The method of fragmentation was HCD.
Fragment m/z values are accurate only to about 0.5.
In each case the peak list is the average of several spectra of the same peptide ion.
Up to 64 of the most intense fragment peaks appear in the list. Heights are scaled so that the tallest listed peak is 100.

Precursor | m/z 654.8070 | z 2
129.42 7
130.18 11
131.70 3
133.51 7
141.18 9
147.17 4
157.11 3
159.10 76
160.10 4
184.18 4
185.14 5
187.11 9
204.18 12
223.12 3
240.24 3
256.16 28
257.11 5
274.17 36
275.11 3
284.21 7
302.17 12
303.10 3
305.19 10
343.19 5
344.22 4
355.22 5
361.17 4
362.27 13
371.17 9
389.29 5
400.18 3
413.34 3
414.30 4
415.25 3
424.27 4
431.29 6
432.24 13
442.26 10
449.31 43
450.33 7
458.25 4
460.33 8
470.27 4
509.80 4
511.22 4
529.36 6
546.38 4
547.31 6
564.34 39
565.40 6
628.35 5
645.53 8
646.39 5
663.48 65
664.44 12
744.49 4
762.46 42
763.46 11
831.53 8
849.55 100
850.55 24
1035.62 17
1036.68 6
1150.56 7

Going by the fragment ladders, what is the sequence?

Precursor at m/z 654.8070 and 2+, hence neutral mass 1307.599 Da.

The y ions, taken from the C-terminus, build up from water plus a proton (19.018):
y1 147.17: +128.15 = K/Q
y2 204.18: +57.01 = G
y3 305.19: +101.01 = T
y4 362.27: +57.08 = G
y5 449.31: +87.04 = S
y6 564.34: +115.03 = D
y7 663.48: +99.14 = V
y8 762.46: +98.98 = V
y9 849.55: +87.09 = S
y10 1035.62: +186.07 = W
y11 1150.56: +114.94 = D
MH+ exceeds the last y ion by 158.05, corresponding to perhaps A + S, or G + T (order unknown)

b ladder (N-terminus first), start = proton (1.007):
b? 274.17: +273.16 = perhaps S + W (order unknown)
b? 460.33: +186.16 = W

The steps fix (158.05 Da)DWSVVDSGTG(K/Q), where a mass stands for residues that they leave open.

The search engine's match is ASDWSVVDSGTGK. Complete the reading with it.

The gap of 158.05 is AS, calculated 158.069.
Whole peptide: calculated 1307.599 Da, measured 1307.599.

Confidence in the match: 99%
Ions assigned:
y1	147.17
y2	204.18
y3	305.19
y4	362.27
y5	449.31
y6	564.34
y7	663.48
y8	762.46
y9	849.55
y10	1035.62
y11	1150.56
b3	274.17
b4	460.33
y1-17	130.18
y2-17	187.11
y5-18	431.29
y6-18	546.38
y8-18	744.49
y9-18	831.53
b2-18	141.18
b3-18	256.16
b4-18	442.26
b5-18	529.36
b6-18	628.35
a4 or y5-17	432.24
y5 iso1	450.33
y6 iso1	565.40
y7 iso1	664.44
y8 iso1	763.46
y9 iso1	850.55
y10 iso1	1036.68